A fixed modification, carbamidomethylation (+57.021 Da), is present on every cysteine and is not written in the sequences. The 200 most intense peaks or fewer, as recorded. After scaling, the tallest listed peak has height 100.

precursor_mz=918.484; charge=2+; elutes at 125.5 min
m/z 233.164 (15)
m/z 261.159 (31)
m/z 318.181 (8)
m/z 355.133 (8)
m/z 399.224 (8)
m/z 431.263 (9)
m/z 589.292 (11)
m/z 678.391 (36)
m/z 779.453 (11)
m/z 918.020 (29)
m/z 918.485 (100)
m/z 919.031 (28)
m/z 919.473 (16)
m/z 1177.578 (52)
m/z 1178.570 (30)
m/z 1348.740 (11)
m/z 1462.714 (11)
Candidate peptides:
* LFLGVEPADDTPPSLHK (0.90)
Molecular formula: C84H130N20O26
Calculated monoisotopic mass: 1834.9465 Da
Backbone bonds with an ion: 5 of 16
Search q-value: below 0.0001
Species: Pseudomonas aeruginosa
Precursor neutral mass: 1834.953 Da
Marked peaks:
  233.164 a2
  261.159 b2
  318.181 FLG internal
  399.224 LGVE internal
  431.263 b4
  589.292 y11^2
  678.391 y6
  1177.578 y11
  1462.714 y14

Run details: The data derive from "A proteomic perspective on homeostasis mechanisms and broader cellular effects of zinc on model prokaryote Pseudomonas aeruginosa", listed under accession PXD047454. The sample material stems from Pseudomonas aeruginosa PAO1. Conditions of this sample: material: cells; medium: M9 minimal medium; time: 16 h (mid-log phase). Proteolytic enzyme: trypsin. Acquisition instrument: Q Exactive.